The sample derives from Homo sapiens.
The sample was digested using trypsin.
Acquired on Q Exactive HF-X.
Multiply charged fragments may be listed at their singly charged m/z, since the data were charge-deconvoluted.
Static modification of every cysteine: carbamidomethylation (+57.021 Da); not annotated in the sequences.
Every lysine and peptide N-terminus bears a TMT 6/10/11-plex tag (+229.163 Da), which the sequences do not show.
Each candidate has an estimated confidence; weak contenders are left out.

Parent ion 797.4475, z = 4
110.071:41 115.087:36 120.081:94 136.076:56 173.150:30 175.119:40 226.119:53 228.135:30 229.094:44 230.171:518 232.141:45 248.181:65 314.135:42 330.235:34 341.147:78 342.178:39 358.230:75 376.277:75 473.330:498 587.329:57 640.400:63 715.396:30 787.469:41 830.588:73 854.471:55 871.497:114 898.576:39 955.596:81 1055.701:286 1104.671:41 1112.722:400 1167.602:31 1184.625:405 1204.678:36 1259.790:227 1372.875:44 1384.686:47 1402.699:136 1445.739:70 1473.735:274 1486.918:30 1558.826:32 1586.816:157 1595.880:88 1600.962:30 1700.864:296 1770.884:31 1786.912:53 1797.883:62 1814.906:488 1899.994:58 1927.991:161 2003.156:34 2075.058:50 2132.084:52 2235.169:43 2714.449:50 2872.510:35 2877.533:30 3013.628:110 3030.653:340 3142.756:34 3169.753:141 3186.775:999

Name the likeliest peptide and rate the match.
QTQQRPTDMSALNNLFGPQKPK
Confidence: near certain, 99%

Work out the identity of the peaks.
3186.78 precursor; 230.17 cleaved tag; 473.33 y(2); 1814.91 b(14); 1184.63 b(8); 1112.72 y(6); 1700.86 b(13); 1055.70 y(5); 1473.74 b(11); 1259.79 y(7); 1927.99 b(15); 1586.82 b(12); 1402.70 b(10); 871.50 b(5); 120.08 imm(F); 376.28 y(1); 358.23 b(1); 830.59 y(3); 1445.74 a(11); 640.40 int(GPQK); 1797.88 b(14)-NH3; 1899.99 a(15); 854.47 b(5)-NH3; 226.12 int(PQ); 1786.91 a(14); 2132.08 b(17); 2714.45 b(20); 2075.06 b(16); 1384.69 b(10)-H2O; 1372.88 y(8); 229.09 int(NN); 314.14 int(PTD); 342.18 int(LNN); 330.24 a(1); 2003.16 y(14); 1558.83 a(12); 1167.60 b(8)-NH3; 1486.92 y(9); 715.40 b(4); 1600.96 y(10); 228.14 int(LN)

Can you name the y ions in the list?
y1, y2, y3, y5, y6, y7, y8, y9, y10 and y14.

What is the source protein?
SCY1-like protein 2 (SCYL2, Q6P3W7), residues 829 to 850.

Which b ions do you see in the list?
b1, b4, b5, b8, b10, b11, b12, b13, b14, b15, b16, b17 and b20.